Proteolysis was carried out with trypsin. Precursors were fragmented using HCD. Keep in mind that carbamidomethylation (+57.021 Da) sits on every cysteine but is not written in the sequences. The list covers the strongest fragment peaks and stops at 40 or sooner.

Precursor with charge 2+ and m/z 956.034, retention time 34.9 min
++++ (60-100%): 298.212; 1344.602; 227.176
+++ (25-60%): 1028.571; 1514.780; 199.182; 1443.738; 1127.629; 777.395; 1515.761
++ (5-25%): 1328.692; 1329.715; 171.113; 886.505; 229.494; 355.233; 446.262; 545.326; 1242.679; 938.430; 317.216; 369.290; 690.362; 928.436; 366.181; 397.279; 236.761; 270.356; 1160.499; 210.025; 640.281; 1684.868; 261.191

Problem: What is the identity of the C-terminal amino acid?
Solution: Lysine, symbol K.

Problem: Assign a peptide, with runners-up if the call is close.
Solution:
  ILAVADSNVAANNLVEGLK (near certain, 99%)

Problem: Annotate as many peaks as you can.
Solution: 171.113 is int(AV); 199.182 is a2; 227.176 is b2; 298.212 is b3; 317.216 is y3; 355.233 is int(LAVA); 397.279 is b4; 446.262 is y4; 545.326 is y5; 886.505 is y8; 1028.571 is y10; 1127.629 is y11; 1328.692 is y13; 1443.738 is y14; 1514.780 is y15; 1684.868 is y17

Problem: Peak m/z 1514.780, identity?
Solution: mz=1514.780; ion=y15; description=the last 15 residues (ADSNVAANNLVEGLK), charge 1+

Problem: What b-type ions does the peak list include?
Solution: b2, b3 and b4.

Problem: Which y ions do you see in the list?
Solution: y3, y4, y5, y8, y10, y11, y13, y14, y15 and y17.

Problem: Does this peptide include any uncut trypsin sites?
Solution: Zero missed sites.